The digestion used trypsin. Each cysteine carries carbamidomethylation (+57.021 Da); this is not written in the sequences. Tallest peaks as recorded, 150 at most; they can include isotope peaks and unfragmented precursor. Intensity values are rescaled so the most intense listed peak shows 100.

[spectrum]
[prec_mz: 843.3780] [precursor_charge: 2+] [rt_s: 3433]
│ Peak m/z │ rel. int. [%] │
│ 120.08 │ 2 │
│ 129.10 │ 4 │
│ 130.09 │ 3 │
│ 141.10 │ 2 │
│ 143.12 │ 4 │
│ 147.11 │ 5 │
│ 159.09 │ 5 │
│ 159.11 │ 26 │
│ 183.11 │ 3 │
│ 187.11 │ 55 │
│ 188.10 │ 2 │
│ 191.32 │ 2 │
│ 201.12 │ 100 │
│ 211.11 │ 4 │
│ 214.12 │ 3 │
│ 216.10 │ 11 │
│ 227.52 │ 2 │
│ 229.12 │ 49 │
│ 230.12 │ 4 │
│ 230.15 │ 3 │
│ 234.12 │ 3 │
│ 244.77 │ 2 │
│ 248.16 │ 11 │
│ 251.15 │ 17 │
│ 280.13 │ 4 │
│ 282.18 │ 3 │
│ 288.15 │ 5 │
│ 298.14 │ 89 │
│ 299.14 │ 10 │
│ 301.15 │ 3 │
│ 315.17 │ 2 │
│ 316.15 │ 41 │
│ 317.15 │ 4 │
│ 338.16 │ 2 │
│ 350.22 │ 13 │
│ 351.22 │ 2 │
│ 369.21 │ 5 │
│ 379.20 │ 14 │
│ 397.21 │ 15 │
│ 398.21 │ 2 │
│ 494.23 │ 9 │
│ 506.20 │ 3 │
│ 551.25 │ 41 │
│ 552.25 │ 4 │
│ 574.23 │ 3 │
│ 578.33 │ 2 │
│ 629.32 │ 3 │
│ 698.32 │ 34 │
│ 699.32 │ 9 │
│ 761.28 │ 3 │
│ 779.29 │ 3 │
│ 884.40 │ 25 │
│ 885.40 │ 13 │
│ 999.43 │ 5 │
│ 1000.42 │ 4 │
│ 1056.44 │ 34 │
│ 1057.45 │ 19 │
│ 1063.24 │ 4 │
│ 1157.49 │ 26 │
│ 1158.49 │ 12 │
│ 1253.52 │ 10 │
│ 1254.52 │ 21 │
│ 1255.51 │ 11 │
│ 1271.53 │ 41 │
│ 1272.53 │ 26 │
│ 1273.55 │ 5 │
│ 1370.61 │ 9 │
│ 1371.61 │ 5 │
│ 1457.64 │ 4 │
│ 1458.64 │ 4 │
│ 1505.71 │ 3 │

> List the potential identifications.
DLSVNTGDWFGDMTK, 99%

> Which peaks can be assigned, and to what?
120.08,immonium F
129.10,y1-H2O
130.09,y1-NH3
147.11,y1
159.09,immonium W
159.11,int SV-CO
187.11,int SV
188.10,int NT-CO
201.12,a2
211.11,b2-H2O
214.12,int VN
216.10,int NT
229.12,b2
230.12,b2 isotope
230.15,y2-H2O
248.16,y2
288.15,a3
298.14,b3-H2O
299.14,b3-H2O isotope
301.15,int SVN
315.17,int VNT
316.15,b3
317.15,b3 isotope
379.20,y3
397.21,b4-H2O
398.21,b4-H2O isotope
494.23,y4
506.20,int GDWF
551.25,y5
552.25,y5 isotope
698.32,y6
699.32,y6 isotope
884.40,y7
885.40,y7 isotope
999.43,y8
1056.44,y9
1057.45,y9 isotope
1157.49,y10
1158.49,y10 isotope
1253.52,y11-H2O
1254.52,y11-NH3
1255.51,y11-NH3 isotope
1271.53,y11
1272.53,y11 isotope
1370.61,y12
1371.61,y12 isotope
1457.64,y13

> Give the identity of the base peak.
Peak at m/z 201.12, assigned a2: the first 2 residues (DL), charge 1+, minus CO.

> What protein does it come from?
Fumarate reductase iron-sulfur subunit (F7218_00435, A0A7K1NY72, Helicobacter pylori), residues 105 to 119 (not unique: other genes encoding it, 5).